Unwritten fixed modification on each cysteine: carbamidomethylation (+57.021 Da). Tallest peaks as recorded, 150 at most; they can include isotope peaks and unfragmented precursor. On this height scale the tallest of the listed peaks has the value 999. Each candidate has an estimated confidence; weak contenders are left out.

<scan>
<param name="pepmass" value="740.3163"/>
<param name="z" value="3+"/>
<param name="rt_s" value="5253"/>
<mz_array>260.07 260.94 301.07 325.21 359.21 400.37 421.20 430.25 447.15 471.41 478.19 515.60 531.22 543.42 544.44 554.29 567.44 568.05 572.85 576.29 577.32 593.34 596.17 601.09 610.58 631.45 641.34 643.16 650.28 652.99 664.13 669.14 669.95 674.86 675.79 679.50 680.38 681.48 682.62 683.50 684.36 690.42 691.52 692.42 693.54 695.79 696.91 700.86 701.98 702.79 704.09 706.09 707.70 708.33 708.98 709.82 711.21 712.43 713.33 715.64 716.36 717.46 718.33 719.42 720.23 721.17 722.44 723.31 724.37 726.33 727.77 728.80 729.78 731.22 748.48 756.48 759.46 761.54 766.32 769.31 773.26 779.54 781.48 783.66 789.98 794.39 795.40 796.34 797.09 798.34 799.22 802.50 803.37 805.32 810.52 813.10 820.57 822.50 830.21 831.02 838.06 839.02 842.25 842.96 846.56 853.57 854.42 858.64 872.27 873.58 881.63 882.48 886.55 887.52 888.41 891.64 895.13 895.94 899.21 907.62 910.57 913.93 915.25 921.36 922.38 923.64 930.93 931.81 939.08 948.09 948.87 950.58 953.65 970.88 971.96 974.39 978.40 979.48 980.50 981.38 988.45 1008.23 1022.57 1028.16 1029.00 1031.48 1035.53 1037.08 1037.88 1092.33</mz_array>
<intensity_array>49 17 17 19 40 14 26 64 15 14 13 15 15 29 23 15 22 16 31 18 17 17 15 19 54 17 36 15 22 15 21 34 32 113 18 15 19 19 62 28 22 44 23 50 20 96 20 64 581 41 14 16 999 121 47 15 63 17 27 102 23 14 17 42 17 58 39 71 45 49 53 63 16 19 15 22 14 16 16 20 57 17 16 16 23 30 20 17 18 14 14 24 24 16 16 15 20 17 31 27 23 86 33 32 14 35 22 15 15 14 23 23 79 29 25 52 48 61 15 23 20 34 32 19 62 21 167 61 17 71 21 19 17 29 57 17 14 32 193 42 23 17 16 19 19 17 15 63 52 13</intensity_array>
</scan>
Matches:
1. QPVIGDQNS(+79.97)DS(+79.97)DEMLAVLK, probability 0.99
PTMs: phosphorylation on S9 and phosphorylation on S11
Elemental formula: C86H145N23O39P2S
Calculated mass: 2217.9266 Da
Error: +0.2 ppm
Intensity explained: 26%
Cleavages seen: 5 of 18
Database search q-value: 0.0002
From protein: Transcriptional regulator ATRX (Atrx, Q61687)
Protein positions: 709-727
Observed mass: 2217.927 Da
Peak assignments: 610.58 b6, 674.86 y6, 675.79 y6 13C, 707.70 precursor-H3PO4+++, 839.02 b14++, 930.93 b16++, 980.50 b17++

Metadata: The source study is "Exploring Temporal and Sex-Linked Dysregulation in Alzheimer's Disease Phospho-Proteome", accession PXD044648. Sample from Mus musculus. Digestion was done with trypsin. Peptides were fragmented with CID and the spectra were recorded on LTQ Orbitrap Elite. Low-resolution MS/MS; allow 0.5 m/z on fragment masses.